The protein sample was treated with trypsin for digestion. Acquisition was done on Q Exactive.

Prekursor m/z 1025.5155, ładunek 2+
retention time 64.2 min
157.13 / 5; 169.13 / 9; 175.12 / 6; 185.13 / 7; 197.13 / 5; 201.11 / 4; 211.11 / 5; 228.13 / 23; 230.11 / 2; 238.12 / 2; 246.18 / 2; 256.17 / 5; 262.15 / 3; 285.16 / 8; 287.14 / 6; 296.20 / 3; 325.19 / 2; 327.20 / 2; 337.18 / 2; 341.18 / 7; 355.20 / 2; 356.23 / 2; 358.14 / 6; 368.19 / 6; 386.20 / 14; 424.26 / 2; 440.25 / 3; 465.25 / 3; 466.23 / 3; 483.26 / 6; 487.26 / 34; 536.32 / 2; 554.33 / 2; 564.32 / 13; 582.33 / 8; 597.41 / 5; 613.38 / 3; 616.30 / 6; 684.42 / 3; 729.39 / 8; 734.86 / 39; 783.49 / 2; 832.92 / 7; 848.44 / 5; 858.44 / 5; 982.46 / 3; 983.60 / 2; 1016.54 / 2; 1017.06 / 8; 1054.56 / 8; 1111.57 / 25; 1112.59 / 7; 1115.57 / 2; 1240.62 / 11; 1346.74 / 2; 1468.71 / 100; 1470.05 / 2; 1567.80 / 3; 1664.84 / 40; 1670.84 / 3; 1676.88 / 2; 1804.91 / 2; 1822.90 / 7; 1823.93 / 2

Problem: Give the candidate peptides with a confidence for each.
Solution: {"VQGTPVPMEGPVELEPGASR": 0.99}

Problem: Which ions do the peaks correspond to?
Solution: 175.12 y1+ | 262.15 y2+ | 487.26 y5+ | 616.30 y6+ | 729.39 y7+ | 858.44 y8+ | 1054.56 y10+ | 1111.57 y11+ | 1240.62 y12+ | 1468.71 y14+ | 734.86 y14++ | 1567.80 y15+ | 1664.84 y16+ | 832.92 y16++ | 1822.90 y18+ | 228.13 b2+ | 285.16 b3+ | 386.20 b4+ | 483.26 b5+ | 582.33 b6+ | 1804.91 y18-H2O+ | 211.11 b2-NH3+ | 368.19 b4-H2O+ | 465.25 b5-H2O+ | 466.23 b5-NH3+ | 564.32 b6-H2O+ | 554.33 a6+ | 169.13 internal PV-CO | 197.13 internal PV | 287.14 internal QGT | 355.20 internal GTPV | 358.14 internal PME